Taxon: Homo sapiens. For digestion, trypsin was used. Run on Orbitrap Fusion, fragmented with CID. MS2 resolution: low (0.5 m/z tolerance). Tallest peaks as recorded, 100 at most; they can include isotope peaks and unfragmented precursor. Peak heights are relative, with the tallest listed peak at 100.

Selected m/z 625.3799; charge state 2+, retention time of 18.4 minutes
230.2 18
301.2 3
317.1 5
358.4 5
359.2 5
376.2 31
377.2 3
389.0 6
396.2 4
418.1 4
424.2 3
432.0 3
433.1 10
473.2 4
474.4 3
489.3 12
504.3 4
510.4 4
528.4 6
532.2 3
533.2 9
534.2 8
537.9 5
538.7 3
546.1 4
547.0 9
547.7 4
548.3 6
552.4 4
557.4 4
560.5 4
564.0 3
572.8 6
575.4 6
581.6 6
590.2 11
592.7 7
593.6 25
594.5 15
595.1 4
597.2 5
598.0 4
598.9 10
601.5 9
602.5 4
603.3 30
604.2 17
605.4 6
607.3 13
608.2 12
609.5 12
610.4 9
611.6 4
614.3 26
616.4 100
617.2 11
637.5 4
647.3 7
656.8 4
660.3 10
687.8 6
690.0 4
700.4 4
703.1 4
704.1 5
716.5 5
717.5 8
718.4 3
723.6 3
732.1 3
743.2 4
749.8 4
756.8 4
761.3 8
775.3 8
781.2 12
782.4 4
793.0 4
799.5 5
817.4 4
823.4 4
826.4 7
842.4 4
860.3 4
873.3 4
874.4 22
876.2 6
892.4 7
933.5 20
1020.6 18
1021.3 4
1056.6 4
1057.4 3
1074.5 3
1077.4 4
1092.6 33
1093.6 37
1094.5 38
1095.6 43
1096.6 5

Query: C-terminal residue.
That is lysine (K).

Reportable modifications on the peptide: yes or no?
Yes, report a TMT 6/10/11-plex tag on the N-terminus and a TMT 6/10/11-plex tag on K8.

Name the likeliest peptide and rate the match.
[+229.1629]-SGTGQTIK[+229.1629], probability 0.98

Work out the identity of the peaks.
[(616.4, "p-H2O^2"), (376.2, "y_1"), (874.4, "b_7"), (933.5, "y_7"), (489.3, "y_2"), (590.2, "y_3"), (660.3, "b_5"), (775.3, "y_5"), (761.3, "b_6"), (317.1, "b_1"), (359.2, "y_1-NH3"), (700.4, "y_4-H2O"), (743.2, "b_6-H2O"), (504.3, "a_4"), (377.2, "y_1 13C"), (532.2, "b_4")]

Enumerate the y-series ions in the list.
y1, y2, y3, y5 and y7.

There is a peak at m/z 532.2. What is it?
The peak at m/z 532.2 comes from b_4, that is, the first 4 residues (SGTG), charge 1+.

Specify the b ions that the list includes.
b1, b4, b5, b6 and b7.